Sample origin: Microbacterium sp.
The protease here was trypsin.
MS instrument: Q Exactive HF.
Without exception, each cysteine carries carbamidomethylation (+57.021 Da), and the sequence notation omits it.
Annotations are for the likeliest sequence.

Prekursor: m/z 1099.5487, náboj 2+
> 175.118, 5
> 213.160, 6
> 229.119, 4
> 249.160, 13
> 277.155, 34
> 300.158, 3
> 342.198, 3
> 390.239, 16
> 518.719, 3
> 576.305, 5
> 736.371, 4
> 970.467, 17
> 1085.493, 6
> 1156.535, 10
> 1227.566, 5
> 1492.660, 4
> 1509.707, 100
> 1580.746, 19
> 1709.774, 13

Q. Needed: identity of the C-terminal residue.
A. R (arginine).

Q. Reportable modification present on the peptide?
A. No.

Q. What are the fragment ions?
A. y1 +R = 175.118, y7 = 736.371, y9 +SF = 970.467, y10 +D = 1085.493, y11 +A = 1156.535, y12 +A = 1227.566, y15 +PAN = 1509.707, y16 +A = 1580.746, y17 +E = 1709.774, b2 +LY = 277.155, b3 +L = 390.239, y15-NH3 = 1492.660, a2 = 249.160, int(LV) = 213.160, int(VE) = 229.119, int(LVE) = 342.198

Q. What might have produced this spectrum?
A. LYLVEAPANAADSFAGQAAYR (confidence 0.99)